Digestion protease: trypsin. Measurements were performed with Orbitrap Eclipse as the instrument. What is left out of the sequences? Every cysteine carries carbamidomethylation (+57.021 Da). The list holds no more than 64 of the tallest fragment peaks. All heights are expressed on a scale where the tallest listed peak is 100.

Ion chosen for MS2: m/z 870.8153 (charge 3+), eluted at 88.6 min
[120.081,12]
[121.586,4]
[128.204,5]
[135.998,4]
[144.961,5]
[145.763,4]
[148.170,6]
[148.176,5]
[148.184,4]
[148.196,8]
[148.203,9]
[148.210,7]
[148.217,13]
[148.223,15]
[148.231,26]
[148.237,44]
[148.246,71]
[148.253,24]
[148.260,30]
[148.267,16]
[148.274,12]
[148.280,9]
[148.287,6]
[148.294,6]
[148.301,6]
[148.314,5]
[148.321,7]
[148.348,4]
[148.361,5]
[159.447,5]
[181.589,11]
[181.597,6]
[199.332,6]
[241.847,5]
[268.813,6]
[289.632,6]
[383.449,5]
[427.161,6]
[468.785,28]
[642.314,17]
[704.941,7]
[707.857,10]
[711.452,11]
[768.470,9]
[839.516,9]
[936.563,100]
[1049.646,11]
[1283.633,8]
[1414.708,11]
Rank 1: SNGGGALTEAVSLSGLFIPAGPIVQVR
How sure: 0.60
Also possible: other - 0.40
Observed mass: 2609.424 Da
Annotated peaks:
m/z 120.08: immonium F
m/z 427.16: b6-NH3
m/z 468.79: y9^2
m/z 711.45: y6
m/z 768.47: y7
m/z 839.52: y8
m/z 936.56: y9
m/z 1049.65: y10
m/z 1283.63: b15-H2O
m/z 1414.71: b16